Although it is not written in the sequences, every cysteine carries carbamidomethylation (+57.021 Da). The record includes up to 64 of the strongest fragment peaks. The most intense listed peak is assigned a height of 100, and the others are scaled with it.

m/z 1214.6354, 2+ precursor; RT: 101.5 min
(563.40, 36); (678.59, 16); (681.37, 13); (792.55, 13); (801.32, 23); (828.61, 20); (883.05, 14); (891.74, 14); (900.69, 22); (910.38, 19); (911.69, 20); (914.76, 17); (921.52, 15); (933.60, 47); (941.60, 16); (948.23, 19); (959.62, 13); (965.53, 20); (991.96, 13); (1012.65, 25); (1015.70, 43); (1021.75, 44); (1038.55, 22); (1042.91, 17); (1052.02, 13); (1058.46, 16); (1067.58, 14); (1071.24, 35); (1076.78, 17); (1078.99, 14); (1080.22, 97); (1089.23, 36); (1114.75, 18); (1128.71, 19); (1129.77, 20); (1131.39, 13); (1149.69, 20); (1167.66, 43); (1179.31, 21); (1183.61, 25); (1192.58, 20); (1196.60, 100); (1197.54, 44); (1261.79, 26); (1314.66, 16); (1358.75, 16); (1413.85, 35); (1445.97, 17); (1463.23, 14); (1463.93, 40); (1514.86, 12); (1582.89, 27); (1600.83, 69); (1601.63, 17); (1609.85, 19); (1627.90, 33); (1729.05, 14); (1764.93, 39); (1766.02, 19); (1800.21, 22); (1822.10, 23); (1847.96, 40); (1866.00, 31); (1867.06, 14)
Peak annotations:
| m/z | ion |
|---|---|
| 563.40 | y5 |
| 914.76 | y8 |
| 1015.70 | y9 |
| 1114.75 | y10 |
| 1261.79 | y11 |
| 1463.93 | y13 |
| 1600.83 | y14 |
| 801.32 | y14^2 |
| 1729.05 | y15 |
| 900.69 | y16^2 |
| 1021.75 | y18^2 |
| 1179.31 | y21^2 |
| 828.61 | b8 |
| 965.53 | b9 |
| 1167.66 | b11 |
| 1314.66 | b12 |
| 1413.85 | b13 |
| 1514.86 | b14 |
| 1627.90 | b15 |
| 1764.93 | b16 |
| 883.05 | b16^2 |
| 1866.00 | b17 |
| 933.60 | b17^2 |
| 1089.23 | b20^2 |
| 1582.89 | y14-18 |
| 891.74 | y16-18^2 |
| 948.23 | y17-18^2 |
| 1149.69 | b11-18 |
| 1609.85 | b15-18 |
| 1847.96 | b17-18 |
| 1601.63 | y14 isotope |
| 1766.02 | b16 isotope |
| 1867.06 | b17 isotope |
Peptide call: ATVDEIAQHSDFVTLHTPLTPK(+8.01) 0.99
Modifications: a heavy SILAC label on K22
Elemental formula: C102[13C]6H170N26[15N]2O35
Share of listed intensity explained: 55%
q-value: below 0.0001
Protein's organism: Staphylococcus aureus

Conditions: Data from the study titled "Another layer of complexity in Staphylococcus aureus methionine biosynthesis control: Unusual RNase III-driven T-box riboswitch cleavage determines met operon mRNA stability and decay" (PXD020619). Species sampled: Staphylococcus aureus subsp. aureus str. Newman. Cleavage enzyme: trypsin. Fragment ions were generated by CID. Fragment m/z values are accurate only to about 0.5.